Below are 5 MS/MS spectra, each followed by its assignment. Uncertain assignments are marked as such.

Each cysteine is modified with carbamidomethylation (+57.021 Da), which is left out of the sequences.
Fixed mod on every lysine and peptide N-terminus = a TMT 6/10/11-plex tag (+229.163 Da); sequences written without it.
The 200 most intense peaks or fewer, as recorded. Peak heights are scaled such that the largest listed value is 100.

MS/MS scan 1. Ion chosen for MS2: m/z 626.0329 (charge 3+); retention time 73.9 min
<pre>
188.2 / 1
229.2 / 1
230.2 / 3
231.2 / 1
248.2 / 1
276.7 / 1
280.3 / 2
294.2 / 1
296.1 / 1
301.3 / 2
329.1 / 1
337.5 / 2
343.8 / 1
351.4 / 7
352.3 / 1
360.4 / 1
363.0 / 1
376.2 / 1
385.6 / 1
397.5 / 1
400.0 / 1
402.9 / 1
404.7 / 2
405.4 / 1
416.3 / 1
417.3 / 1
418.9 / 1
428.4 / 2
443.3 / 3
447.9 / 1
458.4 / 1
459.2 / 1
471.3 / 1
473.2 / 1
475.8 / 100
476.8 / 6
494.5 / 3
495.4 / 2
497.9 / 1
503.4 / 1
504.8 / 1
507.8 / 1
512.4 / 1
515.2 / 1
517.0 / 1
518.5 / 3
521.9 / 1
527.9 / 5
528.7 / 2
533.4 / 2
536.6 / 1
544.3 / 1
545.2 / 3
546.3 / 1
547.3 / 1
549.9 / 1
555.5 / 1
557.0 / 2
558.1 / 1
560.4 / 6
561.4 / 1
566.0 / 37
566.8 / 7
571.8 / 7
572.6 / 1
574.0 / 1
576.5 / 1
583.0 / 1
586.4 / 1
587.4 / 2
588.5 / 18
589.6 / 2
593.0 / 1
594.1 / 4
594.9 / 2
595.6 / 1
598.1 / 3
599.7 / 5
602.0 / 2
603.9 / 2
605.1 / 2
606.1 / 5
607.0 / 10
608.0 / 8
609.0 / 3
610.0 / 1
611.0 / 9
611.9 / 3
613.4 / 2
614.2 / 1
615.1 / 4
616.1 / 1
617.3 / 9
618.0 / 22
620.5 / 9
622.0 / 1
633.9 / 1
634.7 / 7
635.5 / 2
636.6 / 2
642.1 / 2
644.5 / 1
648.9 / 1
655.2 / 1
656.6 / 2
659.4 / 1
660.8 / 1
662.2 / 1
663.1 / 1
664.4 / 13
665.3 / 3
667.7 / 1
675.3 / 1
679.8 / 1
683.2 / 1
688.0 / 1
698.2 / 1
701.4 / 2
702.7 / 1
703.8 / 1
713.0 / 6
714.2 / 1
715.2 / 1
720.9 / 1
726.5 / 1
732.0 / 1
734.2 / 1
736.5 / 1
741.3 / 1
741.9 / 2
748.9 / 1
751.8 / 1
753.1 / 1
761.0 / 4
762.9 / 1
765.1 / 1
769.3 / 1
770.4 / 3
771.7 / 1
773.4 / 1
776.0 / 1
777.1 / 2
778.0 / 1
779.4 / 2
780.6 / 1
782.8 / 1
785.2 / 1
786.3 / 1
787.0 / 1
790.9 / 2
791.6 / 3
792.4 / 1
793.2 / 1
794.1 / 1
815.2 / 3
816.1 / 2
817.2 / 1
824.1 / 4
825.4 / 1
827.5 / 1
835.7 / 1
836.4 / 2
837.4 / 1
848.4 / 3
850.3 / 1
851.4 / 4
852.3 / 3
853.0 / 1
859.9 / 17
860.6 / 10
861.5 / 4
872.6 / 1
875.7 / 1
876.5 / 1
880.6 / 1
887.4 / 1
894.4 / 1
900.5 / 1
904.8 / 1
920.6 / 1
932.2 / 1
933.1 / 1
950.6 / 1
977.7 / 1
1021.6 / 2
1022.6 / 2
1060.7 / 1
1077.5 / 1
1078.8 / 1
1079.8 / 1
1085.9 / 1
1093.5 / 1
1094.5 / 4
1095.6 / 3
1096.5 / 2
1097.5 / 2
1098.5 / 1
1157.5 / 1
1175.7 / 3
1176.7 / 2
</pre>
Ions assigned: no assignments
Match: unidentified

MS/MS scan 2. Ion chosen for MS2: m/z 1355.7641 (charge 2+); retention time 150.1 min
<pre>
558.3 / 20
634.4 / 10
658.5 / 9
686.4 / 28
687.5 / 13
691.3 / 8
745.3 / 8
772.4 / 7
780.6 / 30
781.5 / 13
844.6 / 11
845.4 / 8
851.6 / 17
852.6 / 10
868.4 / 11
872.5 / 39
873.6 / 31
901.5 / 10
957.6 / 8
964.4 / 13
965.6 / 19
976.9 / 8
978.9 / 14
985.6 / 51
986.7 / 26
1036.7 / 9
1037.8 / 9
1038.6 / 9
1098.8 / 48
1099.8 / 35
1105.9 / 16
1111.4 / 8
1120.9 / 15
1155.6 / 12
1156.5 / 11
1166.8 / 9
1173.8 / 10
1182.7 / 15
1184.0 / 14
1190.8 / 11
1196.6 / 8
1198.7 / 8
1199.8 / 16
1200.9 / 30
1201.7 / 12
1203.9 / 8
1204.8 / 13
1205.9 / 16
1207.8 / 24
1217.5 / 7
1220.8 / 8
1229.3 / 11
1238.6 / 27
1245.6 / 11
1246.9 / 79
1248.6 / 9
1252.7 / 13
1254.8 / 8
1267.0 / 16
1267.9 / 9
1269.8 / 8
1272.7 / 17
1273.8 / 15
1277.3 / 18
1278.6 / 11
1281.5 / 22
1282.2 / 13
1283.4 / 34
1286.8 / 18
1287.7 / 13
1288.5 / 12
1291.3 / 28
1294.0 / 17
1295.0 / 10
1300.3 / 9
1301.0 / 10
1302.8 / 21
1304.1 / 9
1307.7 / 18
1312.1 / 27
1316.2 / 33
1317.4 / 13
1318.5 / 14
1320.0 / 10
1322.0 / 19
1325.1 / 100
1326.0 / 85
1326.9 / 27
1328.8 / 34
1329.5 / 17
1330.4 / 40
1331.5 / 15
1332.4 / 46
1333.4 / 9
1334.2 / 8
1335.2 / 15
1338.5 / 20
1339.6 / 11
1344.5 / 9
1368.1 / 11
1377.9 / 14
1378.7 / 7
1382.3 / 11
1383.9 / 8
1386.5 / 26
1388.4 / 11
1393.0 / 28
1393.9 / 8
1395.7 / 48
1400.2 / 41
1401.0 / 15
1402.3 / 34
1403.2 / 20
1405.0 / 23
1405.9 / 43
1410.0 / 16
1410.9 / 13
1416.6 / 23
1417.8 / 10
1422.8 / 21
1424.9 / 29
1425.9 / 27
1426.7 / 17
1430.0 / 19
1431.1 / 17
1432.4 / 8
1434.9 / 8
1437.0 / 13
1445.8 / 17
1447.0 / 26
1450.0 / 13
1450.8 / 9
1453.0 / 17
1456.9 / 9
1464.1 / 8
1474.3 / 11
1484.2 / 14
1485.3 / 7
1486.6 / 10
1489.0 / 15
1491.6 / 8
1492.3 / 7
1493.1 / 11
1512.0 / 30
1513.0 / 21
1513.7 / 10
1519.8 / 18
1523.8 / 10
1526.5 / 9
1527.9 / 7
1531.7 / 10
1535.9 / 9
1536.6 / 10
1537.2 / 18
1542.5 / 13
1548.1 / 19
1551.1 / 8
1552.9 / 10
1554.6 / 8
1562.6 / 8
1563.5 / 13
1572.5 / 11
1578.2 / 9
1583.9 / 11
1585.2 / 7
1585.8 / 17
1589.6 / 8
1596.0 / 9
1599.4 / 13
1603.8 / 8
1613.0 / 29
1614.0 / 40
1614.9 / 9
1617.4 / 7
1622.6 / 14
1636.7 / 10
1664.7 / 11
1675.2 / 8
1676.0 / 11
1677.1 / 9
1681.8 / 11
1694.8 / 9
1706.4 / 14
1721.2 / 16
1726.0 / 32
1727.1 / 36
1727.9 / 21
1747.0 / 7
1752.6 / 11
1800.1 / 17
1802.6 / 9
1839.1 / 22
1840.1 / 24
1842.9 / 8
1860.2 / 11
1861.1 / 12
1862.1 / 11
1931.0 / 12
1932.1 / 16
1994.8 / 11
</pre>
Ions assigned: no assignments
Match: unassigned

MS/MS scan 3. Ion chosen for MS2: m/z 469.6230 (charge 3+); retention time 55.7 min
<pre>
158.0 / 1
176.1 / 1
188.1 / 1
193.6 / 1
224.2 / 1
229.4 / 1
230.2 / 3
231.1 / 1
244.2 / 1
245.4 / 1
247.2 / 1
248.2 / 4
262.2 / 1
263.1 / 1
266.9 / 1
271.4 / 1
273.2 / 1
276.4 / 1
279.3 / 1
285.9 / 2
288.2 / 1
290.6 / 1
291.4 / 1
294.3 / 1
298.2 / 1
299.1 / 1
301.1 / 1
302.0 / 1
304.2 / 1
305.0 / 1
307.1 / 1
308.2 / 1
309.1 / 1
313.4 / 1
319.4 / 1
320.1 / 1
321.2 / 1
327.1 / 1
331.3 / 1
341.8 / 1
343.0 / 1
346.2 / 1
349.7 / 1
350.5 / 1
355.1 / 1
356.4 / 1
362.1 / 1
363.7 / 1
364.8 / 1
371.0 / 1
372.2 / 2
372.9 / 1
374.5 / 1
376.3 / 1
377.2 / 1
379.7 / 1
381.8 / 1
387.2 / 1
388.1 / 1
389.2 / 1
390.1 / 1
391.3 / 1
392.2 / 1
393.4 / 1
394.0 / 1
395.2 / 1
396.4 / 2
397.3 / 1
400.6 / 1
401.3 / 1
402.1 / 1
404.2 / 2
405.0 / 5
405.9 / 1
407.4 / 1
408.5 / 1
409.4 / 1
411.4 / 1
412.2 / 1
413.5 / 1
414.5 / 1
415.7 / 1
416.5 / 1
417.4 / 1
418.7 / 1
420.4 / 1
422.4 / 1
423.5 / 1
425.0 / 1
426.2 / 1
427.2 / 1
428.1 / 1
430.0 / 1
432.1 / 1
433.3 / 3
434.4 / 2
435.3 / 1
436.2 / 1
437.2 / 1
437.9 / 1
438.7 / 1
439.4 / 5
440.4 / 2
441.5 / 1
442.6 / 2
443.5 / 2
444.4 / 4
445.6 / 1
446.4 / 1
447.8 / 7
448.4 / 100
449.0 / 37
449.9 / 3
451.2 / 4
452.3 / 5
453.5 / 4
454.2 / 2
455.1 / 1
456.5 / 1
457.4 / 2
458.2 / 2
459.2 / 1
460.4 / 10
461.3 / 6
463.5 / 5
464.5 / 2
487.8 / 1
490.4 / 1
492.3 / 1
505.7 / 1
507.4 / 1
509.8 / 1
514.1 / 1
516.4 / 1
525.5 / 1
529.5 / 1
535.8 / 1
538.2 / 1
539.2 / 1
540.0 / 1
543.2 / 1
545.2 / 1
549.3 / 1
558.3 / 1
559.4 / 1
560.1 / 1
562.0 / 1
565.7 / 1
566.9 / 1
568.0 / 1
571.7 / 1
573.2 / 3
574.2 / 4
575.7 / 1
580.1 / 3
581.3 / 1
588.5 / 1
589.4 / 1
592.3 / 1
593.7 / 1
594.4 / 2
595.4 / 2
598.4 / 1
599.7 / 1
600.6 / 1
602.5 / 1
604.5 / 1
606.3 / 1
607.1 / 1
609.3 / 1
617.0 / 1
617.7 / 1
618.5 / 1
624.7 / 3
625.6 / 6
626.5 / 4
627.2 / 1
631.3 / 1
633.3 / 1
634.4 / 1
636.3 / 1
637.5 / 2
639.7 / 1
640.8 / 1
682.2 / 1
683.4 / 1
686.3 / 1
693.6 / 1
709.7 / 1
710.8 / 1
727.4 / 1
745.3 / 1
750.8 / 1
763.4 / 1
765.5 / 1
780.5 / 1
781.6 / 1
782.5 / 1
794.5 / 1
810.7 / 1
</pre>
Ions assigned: no assignments
Match: no peptide assigned

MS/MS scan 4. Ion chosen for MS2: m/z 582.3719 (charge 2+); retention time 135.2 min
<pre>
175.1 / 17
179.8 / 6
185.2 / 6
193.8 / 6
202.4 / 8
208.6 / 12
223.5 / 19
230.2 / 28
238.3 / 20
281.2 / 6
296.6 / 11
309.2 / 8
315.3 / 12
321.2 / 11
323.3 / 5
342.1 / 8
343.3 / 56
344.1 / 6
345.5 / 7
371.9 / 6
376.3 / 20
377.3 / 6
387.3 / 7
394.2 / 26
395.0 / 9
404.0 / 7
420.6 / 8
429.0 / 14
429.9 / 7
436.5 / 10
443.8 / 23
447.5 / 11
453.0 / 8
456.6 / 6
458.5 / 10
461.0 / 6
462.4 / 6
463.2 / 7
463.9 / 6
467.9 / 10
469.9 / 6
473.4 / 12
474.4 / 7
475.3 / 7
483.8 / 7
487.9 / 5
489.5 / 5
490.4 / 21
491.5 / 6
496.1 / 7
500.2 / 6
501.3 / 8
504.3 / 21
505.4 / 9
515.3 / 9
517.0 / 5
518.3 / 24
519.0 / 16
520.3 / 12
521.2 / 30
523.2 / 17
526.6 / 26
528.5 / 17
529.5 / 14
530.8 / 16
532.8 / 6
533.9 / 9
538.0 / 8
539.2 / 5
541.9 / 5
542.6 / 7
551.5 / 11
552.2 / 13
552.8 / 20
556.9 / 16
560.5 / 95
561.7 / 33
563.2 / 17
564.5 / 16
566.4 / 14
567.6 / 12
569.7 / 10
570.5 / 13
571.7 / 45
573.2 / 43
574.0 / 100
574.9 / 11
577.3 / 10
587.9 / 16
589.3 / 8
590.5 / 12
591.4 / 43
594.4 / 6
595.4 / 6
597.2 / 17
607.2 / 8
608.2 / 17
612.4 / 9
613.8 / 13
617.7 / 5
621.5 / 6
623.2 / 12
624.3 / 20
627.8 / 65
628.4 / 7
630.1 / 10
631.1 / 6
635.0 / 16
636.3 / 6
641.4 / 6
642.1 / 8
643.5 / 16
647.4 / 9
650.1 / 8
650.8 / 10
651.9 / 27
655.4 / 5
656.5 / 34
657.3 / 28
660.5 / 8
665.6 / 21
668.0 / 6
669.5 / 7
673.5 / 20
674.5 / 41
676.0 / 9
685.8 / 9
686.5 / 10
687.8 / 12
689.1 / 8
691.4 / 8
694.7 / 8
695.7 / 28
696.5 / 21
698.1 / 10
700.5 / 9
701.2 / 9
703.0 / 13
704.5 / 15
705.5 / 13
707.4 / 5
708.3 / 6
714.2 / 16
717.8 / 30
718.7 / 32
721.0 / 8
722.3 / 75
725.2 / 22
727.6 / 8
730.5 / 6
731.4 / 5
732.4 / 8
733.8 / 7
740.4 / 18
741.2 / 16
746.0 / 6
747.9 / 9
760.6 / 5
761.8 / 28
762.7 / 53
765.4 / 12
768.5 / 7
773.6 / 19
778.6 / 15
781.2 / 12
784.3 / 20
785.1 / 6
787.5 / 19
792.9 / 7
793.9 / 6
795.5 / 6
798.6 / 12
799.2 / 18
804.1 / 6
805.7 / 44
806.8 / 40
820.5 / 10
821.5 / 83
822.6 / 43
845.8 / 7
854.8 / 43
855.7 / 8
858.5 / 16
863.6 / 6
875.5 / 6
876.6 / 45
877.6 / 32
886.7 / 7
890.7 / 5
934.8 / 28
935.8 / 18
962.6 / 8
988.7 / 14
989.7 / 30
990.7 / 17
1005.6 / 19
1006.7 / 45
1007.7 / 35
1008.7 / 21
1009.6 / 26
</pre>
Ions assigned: 821.5 = y7, 343.3 = b1, 876.6 = b6, 573.2 = prec-H2O^2+, 591.4 = b3, 822.6 = y7 M+1, 674.5 = y6, 877.6 = b6 M+1, 989.7 = b7, 490.4 = b2, 175.1 = y1, 990.7 = b7 M+1, 704.5 = b4, 315.3 = a1, 686.5 = b4-H2O, 462.4 = a2, 491.5 = b2 M+1
Match: LFTLTALR (confidence 0.90)

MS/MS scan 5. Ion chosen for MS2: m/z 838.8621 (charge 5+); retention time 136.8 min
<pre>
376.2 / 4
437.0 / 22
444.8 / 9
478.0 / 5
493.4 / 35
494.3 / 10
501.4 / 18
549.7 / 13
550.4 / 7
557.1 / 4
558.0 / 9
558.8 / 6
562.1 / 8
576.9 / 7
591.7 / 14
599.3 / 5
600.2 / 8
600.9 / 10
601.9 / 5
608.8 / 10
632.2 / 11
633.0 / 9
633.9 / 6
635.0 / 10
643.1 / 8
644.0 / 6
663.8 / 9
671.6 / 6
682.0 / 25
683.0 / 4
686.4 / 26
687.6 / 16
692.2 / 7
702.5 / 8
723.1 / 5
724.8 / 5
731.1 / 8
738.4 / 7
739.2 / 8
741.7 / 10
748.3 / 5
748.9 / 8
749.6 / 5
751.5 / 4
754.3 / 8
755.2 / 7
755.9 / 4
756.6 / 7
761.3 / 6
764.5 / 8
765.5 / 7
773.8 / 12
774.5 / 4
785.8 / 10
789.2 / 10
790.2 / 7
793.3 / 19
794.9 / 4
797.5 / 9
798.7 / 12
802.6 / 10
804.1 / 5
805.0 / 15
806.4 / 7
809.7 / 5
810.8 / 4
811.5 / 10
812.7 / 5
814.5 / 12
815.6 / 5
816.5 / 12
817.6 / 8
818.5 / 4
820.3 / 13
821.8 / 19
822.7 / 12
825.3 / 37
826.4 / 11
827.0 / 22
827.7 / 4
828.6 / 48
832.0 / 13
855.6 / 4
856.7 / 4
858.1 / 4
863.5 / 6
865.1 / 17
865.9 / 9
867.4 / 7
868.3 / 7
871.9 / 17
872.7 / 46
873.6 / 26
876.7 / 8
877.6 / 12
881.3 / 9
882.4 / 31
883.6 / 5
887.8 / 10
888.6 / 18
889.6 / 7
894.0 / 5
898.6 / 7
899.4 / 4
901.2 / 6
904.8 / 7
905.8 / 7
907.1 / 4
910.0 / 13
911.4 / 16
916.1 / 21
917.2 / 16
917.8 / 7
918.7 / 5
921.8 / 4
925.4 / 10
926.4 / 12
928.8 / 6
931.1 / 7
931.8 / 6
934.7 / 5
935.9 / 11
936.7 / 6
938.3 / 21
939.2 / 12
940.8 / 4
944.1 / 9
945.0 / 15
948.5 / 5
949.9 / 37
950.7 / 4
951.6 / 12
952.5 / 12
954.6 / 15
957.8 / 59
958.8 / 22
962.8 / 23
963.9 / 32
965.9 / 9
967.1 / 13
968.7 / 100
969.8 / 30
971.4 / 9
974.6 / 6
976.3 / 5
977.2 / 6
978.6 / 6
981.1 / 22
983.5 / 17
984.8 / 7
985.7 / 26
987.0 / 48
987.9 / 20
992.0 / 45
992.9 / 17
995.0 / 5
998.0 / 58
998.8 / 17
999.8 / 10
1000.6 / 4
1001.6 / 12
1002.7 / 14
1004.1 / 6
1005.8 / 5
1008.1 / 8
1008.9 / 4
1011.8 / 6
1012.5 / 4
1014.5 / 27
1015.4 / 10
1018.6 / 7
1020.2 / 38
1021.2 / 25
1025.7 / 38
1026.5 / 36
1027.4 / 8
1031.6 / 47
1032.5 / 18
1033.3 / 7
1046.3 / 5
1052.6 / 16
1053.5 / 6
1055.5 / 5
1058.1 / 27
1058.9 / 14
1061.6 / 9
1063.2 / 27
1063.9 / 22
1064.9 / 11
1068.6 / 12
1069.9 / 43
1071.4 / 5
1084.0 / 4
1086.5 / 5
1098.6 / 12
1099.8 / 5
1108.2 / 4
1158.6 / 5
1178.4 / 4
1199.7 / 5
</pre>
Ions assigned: no assignments
Match: no confident match

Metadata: Species of origin: Homo sapiens. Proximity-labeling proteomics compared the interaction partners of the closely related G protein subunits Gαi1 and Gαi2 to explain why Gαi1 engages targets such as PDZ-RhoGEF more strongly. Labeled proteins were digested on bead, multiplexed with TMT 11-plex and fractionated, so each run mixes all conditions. Proteolysis was carried out with trypsin. Instrument used: Orbitrap Fusion. Fragmentation used: CID. Fragment masses are of low resolution, good to about 0.5 m/z.